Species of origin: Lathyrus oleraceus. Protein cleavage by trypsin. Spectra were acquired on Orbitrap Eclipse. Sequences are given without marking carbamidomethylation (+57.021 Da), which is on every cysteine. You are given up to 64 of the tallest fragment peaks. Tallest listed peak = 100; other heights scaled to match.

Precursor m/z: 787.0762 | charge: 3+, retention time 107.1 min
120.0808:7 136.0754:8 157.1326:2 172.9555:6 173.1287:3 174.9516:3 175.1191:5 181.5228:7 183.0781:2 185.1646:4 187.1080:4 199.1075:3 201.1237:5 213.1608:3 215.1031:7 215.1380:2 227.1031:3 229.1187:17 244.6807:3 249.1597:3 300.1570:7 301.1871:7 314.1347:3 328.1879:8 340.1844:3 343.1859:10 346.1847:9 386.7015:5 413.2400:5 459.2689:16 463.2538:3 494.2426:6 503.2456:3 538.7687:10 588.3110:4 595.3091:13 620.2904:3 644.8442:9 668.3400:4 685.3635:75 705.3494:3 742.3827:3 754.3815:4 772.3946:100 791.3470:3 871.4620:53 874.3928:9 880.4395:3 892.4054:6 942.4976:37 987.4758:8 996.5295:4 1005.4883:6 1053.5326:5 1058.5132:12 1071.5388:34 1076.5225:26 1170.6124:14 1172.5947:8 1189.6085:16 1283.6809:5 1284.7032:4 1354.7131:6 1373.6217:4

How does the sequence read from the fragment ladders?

Charge 3+ and m/z 787.0762 put the neutral mass of the precursor at 2358.207 Da.

y series from the C-terminal end, starting value H2O + H+ (19.018):
y1 175.1191: +156.1013 = R
y3 346.1847: +171.0656 = possibly G + N
y4 459.2689: +113.0842 = L/I
y5 588.3110: +129.0421 = E
y6 685.3635: +97.0525 = P
y7 772.3946: +87.0311 = S
y8 871.4620: +99.0674 = V
y9 942.4976: +71.0356 = A
y10 1071.5388: +129.0412 = E
y11 1170.6124: +99.0736 = V
y12 1283.6809: +113.0685 = L/I
Intact peptide (MH+) less the final y ion: 1075.53 = unidentified residues

b series, reading in from the N-terminus, initial value a proton (1.007):
b2 215.1031: +214.0958 = possibly D + V
b3 328.1879: +113.0848 = L/I
b5 620.2904: +292.1025 = possibly E + Y
b7 791.3470: +171.0566 = possibly G + N
b8 892.4054: +101.0584 = T
b9 1005.4883: +113.0829 = L/I
b10 1076.5225: +71.0342 = A
b11 1189.6085: +113.0860 = L/I

So far the sequence reads [214.0958 Da]L[292.1025 Da][171.0566 Da]TLALVEAVSPEL[171.0656 Da]R, with masses in place of the unread parts. Each L may be isoleucine.

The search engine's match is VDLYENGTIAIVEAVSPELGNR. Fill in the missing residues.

Gap 214.0958 -> VD (214.095)
Gap 292.1025 -> YE (292.106)
Gap 171.0566 -> NG (171.064)
Gap 171.0656 -> GN (171.064)
Calculated mass 2358.207 Da; observed 2358.207 Da.

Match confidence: near certain
Fragment matches: y(1) at 175.1191, y(3) at 346.1847, y(4) at 459.2689, y(5) at 588.3110, y(6) at 685.3635, y(6)^2 at 343.1859, y(7) at 772.3946, y(7)^2 at 386.7015, y(8) at 871.4620, y(9) at 942.4976, y(10) at 1071.5388, y(11) at 1170.6124, y(12) at 1283.6809, b(2) at 215.1031, b(3) at 328.1879, b(5) at 620.2904, b(7) at 791.3470, b(8) at 892.4054, b(9) at 1005.4883, b(10) at 1076.5225, b(11) at 1189.6085, y(6)-17 at 668.3400, y(7)-18 at 754.3815, y(10)-18 at 1053.5326, b(8)-18 at 874.3928, b(9)-18 at 987.4758, b(10)-18 at 1058.5132, b(11)-17 at 1172.5947, a(2) at 187.1080, int IV-28 at 185.1646, int PE-28 at 199.1075, int DL-28 at 201.1237, int IV at 213.1608, int TI at 215.1380, int PE at 227.1031, int DL at 229.1187, int VEA at 300.1570, int SPE at 314.1347, int PEL at 340.1844, int AIVE at 413.2400, Imm-Y at 136.0754